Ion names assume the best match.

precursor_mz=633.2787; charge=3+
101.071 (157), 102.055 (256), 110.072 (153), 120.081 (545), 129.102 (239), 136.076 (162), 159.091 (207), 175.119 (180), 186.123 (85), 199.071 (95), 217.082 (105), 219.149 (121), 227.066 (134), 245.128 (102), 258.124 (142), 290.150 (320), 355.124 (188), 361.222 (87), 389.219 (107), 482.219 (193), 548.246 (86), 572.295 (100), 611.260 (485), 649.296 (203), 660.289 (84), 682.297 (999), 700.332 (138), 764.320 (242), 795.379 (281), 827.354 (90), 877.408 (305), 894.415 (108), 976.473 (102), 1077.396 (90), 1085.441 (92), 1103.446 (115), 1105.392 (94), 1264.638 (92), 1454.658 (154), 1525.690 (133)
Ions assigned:
175.119: y1 +R
482.219: y3 +C(cam)F
611.260: y4 +E
682.297: y5 +A
795.379: y6 +L
1454.658: y12
1525.690: y13 +A
1103.446: b10
227.066: b2-H2O
355.124: b3-H2O
827.354: b8-H2O
1085.441: b10-H2O
102.055: a1
217.082: a2
186.123: internal GK
101.071: Q immonium
120.081: F immonium
ID: EDQAGKSEEELAEC(cam)FR
P(correct): 0.90
Other possibilities: n/a
Precursor mass error: -0.9 ppm
Matched intensity: 55%
Cleavages seen: 7 of 15
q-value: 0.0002
Protein's organism: Danio rerio
Order not shown by the fragments: E1-Q3, G5-E10, C14-F15

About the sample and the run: Species: Danio rerio. Sample conditions: material: larval heads. Digestion enzyme: trypsin. MS used: Q Exactive. Fragments with a clear isotope pattern were recalculated as singly charged ions.